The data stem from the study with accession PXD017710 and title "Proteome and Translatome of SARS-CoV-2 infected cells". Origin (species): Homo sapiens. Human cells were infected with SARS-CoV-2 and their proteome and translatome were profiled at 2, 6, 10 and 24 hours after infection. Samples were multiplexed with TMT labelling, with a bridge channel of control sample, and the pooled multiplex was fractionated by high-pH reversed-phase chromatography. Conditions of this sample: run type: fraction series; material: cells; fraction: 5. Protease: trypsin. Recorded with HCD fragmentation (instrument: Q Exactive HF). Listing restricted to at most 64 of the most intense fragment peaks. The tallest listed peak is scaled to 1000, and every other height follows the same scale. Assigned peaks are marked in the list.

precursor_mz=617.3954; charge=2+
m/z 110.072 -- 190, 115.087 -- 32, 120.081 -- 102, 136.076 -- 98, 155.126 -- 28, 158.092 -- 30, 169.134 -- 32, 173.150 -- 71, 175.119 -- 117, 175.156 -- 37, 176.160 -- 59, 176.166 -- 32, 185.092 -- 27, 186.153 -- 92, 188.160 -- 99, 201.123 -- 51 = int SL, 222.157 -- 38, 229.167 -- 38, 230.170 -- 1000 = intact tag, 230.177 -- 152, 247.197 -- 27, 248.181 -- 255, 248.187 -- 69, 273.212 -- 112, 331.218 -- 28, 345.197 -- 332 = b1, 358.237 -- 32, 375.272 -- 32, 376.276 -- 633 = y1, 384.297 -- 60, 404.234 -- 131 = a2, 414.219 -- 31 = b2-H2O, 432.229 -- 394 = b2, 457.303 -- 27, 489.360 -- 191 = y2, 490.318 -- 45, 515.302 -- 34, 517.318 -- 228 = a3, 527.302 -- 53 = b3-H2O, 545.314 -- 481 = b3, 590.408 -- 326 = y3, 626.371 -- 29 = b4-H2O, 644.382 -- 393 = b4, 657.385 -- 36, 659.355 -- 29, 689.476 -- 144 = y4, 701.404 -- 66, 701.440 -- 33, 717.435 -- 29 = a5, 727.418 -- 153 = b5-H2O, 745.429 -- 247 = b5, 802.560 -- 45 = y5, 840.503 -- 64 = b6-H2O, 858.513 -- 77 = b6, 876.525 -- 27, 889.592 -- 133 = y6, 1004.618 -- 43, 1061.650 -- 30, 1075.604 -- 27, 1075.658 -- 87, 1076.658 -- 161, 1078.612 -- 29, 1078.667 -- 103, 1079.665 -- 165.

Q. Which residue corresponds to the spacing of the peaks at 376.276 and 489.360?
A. That is a gap of 113.084, so it matches leucine or isoleucine (L/I) (residue mass 113.084).

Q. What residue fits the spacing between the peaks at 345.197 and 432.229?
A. Measured gap 87.032 versus residue mass 87.032: a match to serine (S).

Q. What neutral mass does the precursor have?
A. It comes to 1232.776 Da, via (m/z − 1.00728) × 2.

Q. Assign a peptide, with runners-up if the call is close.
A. (+229.16)-DSLVTLK(+229.16) (99%)

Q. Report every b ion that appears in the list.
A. b1, b2, b3, b4, b5 and b6.